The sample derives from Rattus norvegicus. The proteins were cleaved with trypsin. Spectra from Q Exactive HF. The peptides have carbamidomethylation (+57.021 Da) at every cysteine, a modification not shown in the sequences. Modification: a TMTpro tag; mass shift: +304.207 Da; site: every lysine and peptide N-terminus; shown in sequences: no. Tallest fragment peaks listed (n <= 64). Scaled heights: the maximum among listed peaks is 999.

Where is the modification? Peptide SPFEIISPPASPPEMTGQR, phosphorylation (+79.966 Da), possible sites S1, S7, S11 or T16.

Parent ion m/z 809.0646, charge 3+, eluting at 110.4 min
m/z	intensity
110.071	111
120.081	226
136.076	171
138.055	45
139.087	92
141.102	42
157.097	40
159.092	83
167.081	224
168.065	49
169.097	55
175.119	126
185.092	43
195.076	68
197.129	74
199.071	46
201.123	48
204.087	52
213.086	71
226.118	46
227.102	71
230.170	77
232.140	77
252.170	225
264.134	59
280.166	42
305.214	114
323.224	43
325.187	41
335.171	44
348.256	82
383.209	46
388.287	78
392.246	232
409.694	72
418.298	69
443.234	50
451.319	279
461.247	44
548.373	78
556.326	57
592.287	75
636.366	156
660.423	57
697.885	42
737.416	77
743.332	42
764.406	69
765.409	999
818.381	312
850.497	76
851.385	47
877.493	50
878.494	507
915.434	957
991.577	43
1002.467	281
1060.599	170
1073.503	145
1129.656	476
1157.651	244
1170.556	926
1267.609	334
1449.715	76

Answer: S7 (SPFEIIS(ph)PPASPPEMTGQR). The modification must be on S7, not on S11, to fit y9 at 1002.467, y11 at 1170.556 and y12 at 1267.609. Placement on S7 fits b1 at 392.246, b4 at 765.409 and b5 at 878.494; placement on S1 does not. There is a fit between y8 at 915.434, y11 at 1170.556 and y12 at 1267.609 and S7, and none between y8 at 915.434, y11 at 1170.556 and y12 at 1267.609 and T16.

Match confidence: 0.99
Interpreted peaks: [(175.119, "y1"), (461.247, "y4"), (592.287, "y5"), (818.381, "y7"), (409.694, "y7 2+"), (915.434, "y8"), (1002.467, "y9"), (1073.503, "y10"), (1170.556, "y11"), (1267.609, "y12"), (392.246, "b1"), (636.366, "b3"), (765.409, "b4"), (878.494, "b5"), (991.577, "b6"), (443.234, "y4-H2O"), (1449.715, "y14-H3PO4"), (1060.599, "b7-H3PO4"), (1157.651, "b8-H3PO4"), (737.416, "a4"), (850.497, "a5"), (141.102, "internal PA-CO"), (157.097, "internal SP-CO"), (167.081, "internal SP-H2O"), (169.097, "internal PA"), (185.092, "internal SP"), (227.102, "internal PE"), (120.081, "imm F"), (305.214, "whole tag")]